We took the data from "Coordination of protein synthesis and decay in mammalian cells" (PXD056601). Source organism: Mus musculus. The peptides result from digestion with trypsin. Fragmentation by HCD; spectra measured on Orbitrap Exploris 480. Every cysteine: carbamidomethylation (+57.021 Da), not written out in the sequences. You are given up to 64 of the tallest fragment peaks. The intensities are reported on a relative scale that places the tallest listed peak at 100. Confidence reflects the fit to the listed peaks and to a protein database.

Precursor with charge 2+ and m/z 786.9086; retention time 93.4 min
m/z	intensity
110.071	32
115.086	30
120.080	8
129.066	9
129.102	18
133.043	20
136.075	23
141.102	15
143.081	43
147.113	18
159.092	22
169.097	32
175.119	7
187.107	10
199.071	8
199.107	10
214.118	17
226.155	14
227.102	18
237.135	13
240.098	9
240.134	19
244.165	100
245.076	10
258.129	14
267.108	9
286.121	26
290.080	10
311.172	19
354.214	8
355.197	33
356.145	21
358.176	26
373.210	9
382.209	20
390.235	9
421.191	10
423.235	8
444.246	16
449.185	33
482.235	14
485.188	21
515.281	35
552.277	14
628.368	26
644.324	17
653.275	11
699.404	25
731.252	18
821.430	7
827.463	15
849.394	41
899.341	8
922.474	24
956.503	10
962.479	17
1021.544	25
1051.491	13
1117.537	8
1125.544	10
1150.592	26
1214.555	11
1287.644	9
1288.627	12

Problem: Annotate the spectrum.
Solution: [(110.071, "imm(H)"), (120.080, "imm(F)"), (169.097, "b2-H2O"), (175.119, "y1"), (187.107, "b2"), (423.235, "b4"), (552.277, "b5"), (644.324, "y12++"), (821.430, "y8"), (922.474, "y9"), (1021.544, "y10"), (1150.592, "y11"), (1287.644, "y12")]

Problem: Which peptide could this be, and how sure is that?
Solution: SVVHEVTQAFAAASR 99%
Likely co-fragmented peptide: AAAPAPEEEMDECEQALAAEPK/3 at m/z 786.34, with b2 143.081, y1 147.113, b3 214.118, y2 244.165, b4 311.172, y3 373.210, b5 382.209, y4 444.246, y5 515.281, y6 628.368, y7 699.404, y8 827.463, y9 956.503